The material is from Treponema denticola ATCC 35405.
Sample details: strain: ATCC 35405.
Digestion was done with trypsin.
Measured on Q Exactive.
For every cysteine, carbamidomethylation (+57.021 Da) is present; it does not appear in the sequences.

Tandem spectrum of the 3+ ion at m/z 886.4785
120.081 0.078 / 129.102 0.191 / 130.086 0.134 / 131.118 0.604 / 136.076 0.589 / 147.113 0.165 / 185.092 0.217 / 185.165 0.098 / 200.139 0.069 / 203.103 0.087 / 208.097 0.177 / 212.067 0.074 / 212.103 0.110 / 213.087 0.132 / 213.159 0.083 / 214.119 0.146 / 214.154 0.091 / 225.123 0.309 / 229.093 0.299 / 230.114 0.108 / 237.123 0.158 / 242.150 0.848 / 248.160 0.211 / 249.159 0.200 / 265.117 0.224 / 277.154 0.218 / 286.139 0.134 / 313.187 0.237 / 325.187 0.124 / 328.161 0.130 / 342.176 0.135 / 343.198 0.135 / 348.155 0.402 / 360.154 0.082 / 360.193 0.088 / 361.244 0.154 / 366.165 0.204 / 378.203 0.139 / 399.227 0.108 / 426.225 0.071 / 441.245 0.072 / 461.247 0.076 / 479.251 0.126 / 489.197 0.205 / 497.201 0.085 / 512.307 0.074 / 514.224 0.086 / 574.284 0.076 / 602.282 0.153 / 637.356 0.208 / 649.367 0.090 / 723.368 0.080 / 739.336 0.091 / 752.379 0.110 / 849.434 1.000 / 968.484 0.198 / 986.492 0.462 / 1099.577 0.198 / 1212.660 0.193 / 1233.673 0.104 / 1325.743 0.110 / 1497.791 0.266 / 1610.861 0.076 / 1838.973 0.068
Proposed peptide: LQTTYLVNNLGDILIHPDFELTK
P(correct): 99%
Also possible: none
Theoretical neutral mass: 2656.4112 Da; Precursor mass error: +0.9 ppm; Bonds covered: 14 of 22; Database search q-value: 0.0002; From protein: Adenylate cyclase, putative (TDE_1986, Q73L79); Organism: Treponema denticola; Residues whose order the peaks leave open: L1-Q2, T4-V7, N8-L10, G11-D12, F19-E20
Peak annotations: 147.113: y1; 248.160: y2; 361.244: y3; 637.356: y5; 752.379: y6; 849.434: y7; 986.492: y8; 1099.577: y9; 1212.660: y10; 1325.743: y11; 1497.791: y13; 1838.973: y16; 242.150: b2; 343.198: b3; 129.102: y1-H2O; 130.086: y1-NH3; 968.484: y8-H2O; 225.123: b2-NH3; 325.187: b3-H2O; 214.154: a2; 185.092: internal-PD-CO; 185.165: internal-LV-CO; 203.103: internal-TT; 212.103: internal-QT-H2O; 213.087: internal-PD; 213.159: internal-LV; 214.119: internal-VN; 229.093: internal-NN; 230.114: internal-QT; 237.123: internal-TY-CO; 249.159: internal-YL-CO; 265.117: internal-TY; 277.154: internal-YL; 286.139: internal-LGD; 328.161: internal-VNN; 342.176: internal-NNL; 348.155: internal-TTY-H2O; 360.154: internal-PDF; 360.193: internal-TYL-H2O; 366.165: internal-TTY; 378.203: internal-TYL; 441.245: internal-LVNN; 479.251: internal-TTYL; 489.197: internal-PDFE; 602.282: internal-PDFEL; 120.081: immonium F; 136.076: immonium Y